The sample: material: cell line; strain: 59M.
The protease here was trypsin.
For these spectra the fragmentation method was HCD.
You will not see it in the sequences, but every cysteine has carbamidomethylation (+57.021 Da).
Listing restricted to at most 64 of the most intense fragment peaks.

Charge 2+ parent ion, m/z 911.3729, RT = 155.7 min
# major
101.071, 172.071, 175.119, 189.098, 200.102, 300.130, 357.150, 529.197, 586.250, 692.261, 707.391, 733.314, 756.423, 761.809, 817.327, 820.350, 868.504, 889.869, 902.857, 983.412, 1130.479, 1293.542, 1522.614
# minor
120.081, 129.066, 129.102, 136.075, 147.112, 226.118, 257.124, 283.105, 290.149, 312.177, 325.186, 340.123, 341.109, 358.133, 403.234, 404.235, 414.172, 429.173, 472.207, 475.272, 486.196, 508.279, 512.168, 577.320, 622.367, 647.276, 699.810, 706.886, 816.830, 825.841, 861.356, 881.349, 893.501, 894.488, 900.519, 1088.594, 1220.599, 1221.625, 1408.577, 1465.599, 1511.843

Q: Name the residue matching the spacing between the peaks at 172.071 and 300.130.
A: The difference is 128.059, which corresponds to glutamine (Q), residue mass 128.059.

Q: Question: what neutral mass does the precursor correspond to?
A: From (m/z − 1.00728) × 2 we get 1820.731 Da.

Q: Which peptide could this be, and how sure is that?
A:
* [+43.0058]-GAQGGDYFYSFGGCHR	99%

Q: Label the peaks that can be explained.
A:
y1	175.119
y2	312.177
y3	472.207
y5	586.250
y6	733.314
y7	820.350
y8	983.412
y9	1130.479
y10^2	647.276
y11	1408.577
y12	1465.599
y13	1522.614
y13^2	761.809
y14^2	825.841
y15^2	861.356
b2	172.071
b3	300.130
b4	357.150
b5	414.172
b6	529.197
b7	692.261
y14-H2O^2	816.830
y14-NH3^2	817.327
b3-NH3	283.105
b4-NH3	340.123
b6-NH3	512.168
precursor-NH3^2	902.857
internal AQ	200.102
internal AQG	257.124
internal QGGD	358.133
imm. Q	101.071
imm. F	120.081
imm. Y	136.075